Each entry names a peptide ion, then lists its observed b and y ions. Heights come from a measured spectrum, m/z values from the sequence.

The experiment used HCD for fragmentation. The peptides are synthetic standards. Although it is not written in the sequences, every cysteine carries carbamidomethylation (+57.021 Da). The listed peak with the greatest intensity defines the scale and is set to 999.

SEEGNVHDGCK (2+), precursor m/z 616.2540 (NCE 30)
147.113 43 y1
217.082 261 b2
307.143 21 y2
346.124 33 b3
364.165 108 y3
443.695 60 y8^2
479.192 100 y4
508.217 190 y9^2
517.189 25 b5
572.738 29 y10^2
616.251 999 y5
616.257 999 b6
715.319 78 y6
753.316 28 b7
829.362 68 y7
868.343 58 b8
886.384 217 y8
925.365 10 b9
1015.426 230 y9
1085.395 37 b10

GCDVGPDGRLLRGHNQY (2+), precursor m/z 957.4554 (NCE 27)
333.086 27 b3
607.331 929 y10^2
618.263 33 y5
701.256 40 b7
713.371 20 y12^2
741.882 62 y13^2
745.868 21 b14^2
791.416 999 y14^2
802.889 40 b15^2
848.929 89 y15^2
866.918 78 b16^2
914.378 24 b9
1213.655 49 y10
1296.648 20 b12

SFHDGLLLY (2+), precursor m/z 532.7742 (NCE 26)
182.081 644 y1
235.108 4 b2
295.165 336 y2
329.153 3 b6^2
372.167 13 b3
385.695 58 b7^2
408.249 9 y3
442.237 46 b8^2
487.194 13 b4
544.215 22 b5
657.299 233 b6
770.383 999 b7
830.441 6 y7
883.467 556 b8

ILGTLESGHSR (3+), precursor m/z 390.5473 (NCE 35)
175.119 296 y1
200.109 33 y3^2
227.175 100 b2
228.619 19 y4^2
262.151 127 y2
272.135 88 y5^2
336.657 50 y6^2
393.199 135 y7^2
399.210 96 y3
443.723 41 y8^2
456.231 272 y4
472.233 76 y9^2
528.775 28 y10^2
543.263 986 y5
672.306 999 y6
785.390 337 y7
886.438 41 y8
943.459 117 y9

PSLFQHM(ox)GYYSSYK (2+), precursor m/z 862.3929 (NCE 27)
147.113 394 y1
185.092 358 b2
298.176 629 b3
310.176 529 y2
397.208 377 y3
445.245 287 b4
484.240 482 y4
573.303 463 b5
576.245 207 y9^2
647.304 350 y5
664.292 64 b11^2
707.808 47 b12^2
710.362 470 b6
713.808 518 y11^2
770.350 559 y12^2
810.367 66 y6
813.867 597 y13^2
857.397 231 b7
867.388 592 y7
1014.424 400 y8
1077.482 257 b9
1151.483 999 y9
1240.546 198 b10
1279.541 457 y10
1327.578 79 b11
1414.610 73 b12
1426.610 337 y11

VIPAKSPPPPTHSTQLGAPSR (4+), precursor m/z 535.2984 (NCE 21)
180.106 8 y3^2
213.160 145 b2
244.135 2 y5^2
300.677 3 y6^2
347.218 1 b7^2
359.204 22 y3
395.745 2 b8^2
415.230 2 y8^2
430.241 5 y4
450.237 2 y13^3
487.262 29 y5
514.939 5 y15^3
527.275 7 y10^2
577.799 1 y11^2
586.648 14 y17^3
600.346 8 y6
610.327 9 y18^3
626.326 32 y12^2
642.678 999 y19^3
674.852 48 y13^2
680.373 5 y20^3
723.378 12 y14^2
728.405 2 y7
769.920 4 b15^2
771.905 41 y15^2
815.421 23 y16^2
854.973 2 b17^2
879.468 2 y17^2
916.485 3 y9

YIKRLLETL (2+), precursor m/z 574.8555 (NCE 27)
132.102 181 y1
233.150 651 y2
277.155 261 b2
362.192 100 y3
394.263 56 b6^2
436.782 301 y7^2
458.784 457 b7^2
475.276 22 y4
493.324 202 y8^2
509.308 999 b8^2
561.351 108 b4
588.360 15 y5
674.435 109 b5
744.461 176 y6
787.519 365 b6
872.556 767 y7
916.561 545 b7
985.640 72 y8
1017.609 80 b8

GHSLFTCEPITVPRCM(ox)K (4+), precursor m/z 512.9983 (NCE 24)
147.113 37 y1
195.088 9 b2
282.120 10 b3
322.164 22 b6^2
373.200 241 y9^3
395.204 33 b4
402.179 42 b7^2
454.228 85 y7^2
466.700 33 b8^2
469.558 37 y11^3
503.240 19 y12^3
510.770 37 y8^2
542.272 143 b5
559.296 999 y9^2
623.818 143 y10^2
643.320 118 b6
703.833 94 y11^2
707.333 54 y5
754.357 37 y12^2
803.350 53 b7
907.449 54 y7
932.393 62 b8

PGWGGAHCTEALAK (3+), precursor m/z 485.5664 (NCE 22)
147.113 179 y1
155.081 237 b2
218.150 64 y2
332.154 222 b7^2
341.161 84 b3
396.700 45 y7^2
402.271 35 y4
412.169 90 b8^2
465.229 101 y8^2
526.241 88 b6
527.214 40 b10^2
529.258 68 y10^2
557.769 374 y11^2
562.733 195 b11^2
619.275 80 b12^2
632.361 107 y6
650.809 608 y12^2
654.793 58 b13^2
679.320 999 y13^2
792.392 144 y7

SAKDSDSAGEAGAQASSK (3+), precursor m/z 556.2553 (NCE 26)
147.113 14 y1
159.076 87 b2
234.145 46 y2
260.640 11 y5^2
287.171 11 b3
296.158 31 y6^2
321.177 87 y3
324.669 40 y7^2
346.148 27 b7^2
360.188 204 y8^2
381.667 56 b8^2
392.214 100 y4
402.198 18 b4
410.178 124 b9^2
424.709 18 y9^2
453.220 56 y10^2
474.699 382 b10^2
488.738 19 y11^2
489.230 28 b5
510.217 139 b11^2
520.273 155 y5
538.728 49 b12^2
574.247 23 b13^2
591.310 168 y6
604.257 108 b6
638.276 15 b14^2
648.331 999 y7
673.795 12 b15^2
691.289 124 b7
719.368 564 y8
754.845 16 y16^2
762.326 217 b8
819.348 188 b9
848.411 67 y9
905.432 121 y10
948.391 204 b10
1019.428 16 b11
1076.449 9 b12
1147.486 12 b13

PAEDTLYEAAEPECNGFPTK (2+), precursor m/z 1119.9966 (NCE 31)
147.113 100 y1
169.097 242 b2
248.160 103 y2
298.140 531 b3
345.213 738 y3
413.167 989 b4
492.282 124 y4
514.214 388 b5
549.303 279 y5
627.298 463 b6
663.346 100 y6
790.362 182 b7
823.377 158 y7
919.404 219 b8
952.419 31 y8
990.441 160 b9
1049.472 999 y9
1061.479 140 b10
1178.515 230 y10
1190.521 130 b11
1249.552 300 y11
1320.589 385 y12
1449.631 269 y13
1612.695 249 y14
1725.779 46 y15

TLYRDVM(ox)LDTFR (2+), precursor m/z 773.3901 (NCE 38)
175.119 616 y1
215.139 262 b2
322.187 124 y2
423.235 999 y3
448.221 35 b7^2
534.303 140 b4
538.262 70 y4
649.330 239 b5
651.346 92 y5
748.399 79 b6
895.434 46 b7
897.450 37 y7
1012.477 46 y8
1123.545 94 b9